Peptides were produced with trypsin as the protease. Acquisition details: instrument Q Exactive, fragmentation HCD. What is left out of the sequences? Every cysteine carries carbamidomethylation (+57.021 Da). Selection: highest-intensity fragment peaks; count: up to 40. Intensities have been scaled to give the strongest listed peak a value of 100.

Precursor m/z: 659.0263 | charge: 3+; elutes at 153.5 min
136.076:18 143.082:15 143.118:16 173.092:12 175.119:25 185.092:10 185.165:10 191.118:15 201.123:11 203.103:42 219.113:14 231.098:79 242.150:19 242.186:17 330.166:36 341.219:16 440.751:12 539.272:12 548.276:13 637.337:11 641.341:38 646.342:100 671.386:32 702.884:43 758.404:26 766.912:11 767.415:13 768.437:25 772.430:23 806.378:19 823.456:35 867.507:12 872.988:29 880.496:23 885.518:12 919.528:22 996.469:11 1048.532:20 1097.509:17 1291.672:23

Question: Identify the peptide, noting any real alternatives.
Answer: TEVLQLPGDHLTPASAGLR [99%]

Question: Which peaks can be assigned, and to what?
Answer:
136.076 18 none
143.082 15 none
143.118 16 none
173.092 12 none
175.119 25 y1+
185.092 10 none
185.165 10 none
191.118 15 none
201.123 11 none
203.103 42 a2+
219.113 14 none
231.098 79 b2+
242.150 19 internal-LQ
242.186 17 none
330.166 36 b3+
341.219 16 internal-VLQ
440.751 12 none
539.272 12 none
548.276 13 none
637.337 11 y13-H2O++
641.341 38 none
646.342 100 y13++
671.386 32 y7+
702.884 43 y14++
758.404 26 y15-NH3++
766.912 11 y15++
767.415 13 y15++ isotope
768.437 25 none
772.430 23 y8+
806.378 19 none
823.456 35 y16++
867.507 12 y9-H2O+
872.988 29 y17++
880.496 23 none
885.518 12 y9+
919.528 22 none
996.469 11 none
1048.532 20 none
1097.509 17 none
1291.672 23 y13+